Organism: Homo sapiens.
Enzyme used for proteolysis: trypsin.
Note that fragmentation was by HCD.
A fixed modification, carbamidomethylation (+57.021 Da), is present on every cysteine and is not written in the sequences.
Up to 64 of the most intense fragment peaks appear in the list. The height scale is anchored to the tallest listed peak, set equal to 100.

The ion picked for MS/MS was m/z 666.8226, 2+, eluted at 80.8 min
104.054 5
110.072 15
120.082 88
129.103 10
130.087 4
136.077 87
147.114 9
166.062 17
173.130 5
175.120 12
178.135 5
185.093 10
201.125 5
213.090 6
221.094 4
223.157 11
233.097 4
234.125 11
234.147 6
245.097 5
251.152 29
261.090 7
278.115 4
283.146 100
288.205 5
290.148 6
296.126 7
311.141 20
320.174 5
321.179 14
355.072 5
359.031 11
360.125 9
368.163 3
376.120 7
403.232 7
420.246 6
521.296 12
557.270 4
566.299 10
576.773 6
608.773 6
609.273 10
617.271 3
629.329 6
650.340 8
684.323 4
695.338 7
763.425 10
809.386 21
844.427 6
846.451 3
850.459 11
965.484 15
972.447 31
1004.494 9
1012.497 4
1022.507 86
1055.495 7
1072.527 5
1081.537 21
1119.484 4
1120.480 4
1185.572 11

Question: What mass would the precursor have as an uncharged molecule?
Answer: 1331.631 Da, calculated as (m/z − 1.00728) × 2.

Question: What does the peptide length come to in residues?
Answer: 12 residues in total.

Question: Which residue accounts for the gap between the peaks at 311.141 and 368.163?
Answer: Here the gap is 57.022, a match for glycine (G) with its residue mass of 57.021.

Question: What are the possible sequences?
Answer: FYGN(deam)SLETVSSK
Est. probability: 0.99
Next best: -

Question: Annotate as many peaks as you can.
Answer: 120.082 = F immonium; 129.103 = y1-18; 130.087 = y1-17; 136.077 = Y immonium; 147.114 = y1; 173.130 = int SL-28; 201.125 = int SL; 221.094 = int YG; 234.147 = y2; 283.146 = a2; 311.141 = b2; 321.179 = y3; 368.163 = b3; 420.246 = y4; 521.296 = y5; 650.340 = y6; 763.425 = y7; 850.459 = y8; 965.484 = y9; 1004.494 = y10-18; 1022.507 = y10; 1185.572 = y11

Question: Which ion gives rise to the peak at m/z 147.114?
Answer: mz=147.114; ion=y1; description=the last residue (K), charge 1+

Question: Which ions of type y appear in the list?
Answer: y1, y2, y3, y4, y5, y6, y7, y8, y9, y10 and y11.

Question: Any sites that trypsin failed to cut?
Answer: Count: 0.

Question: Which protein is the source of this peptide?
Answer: Probable ATP-dependent RNA helicase DDX60 (DDX60, Q8IY21), residues 541 to 552.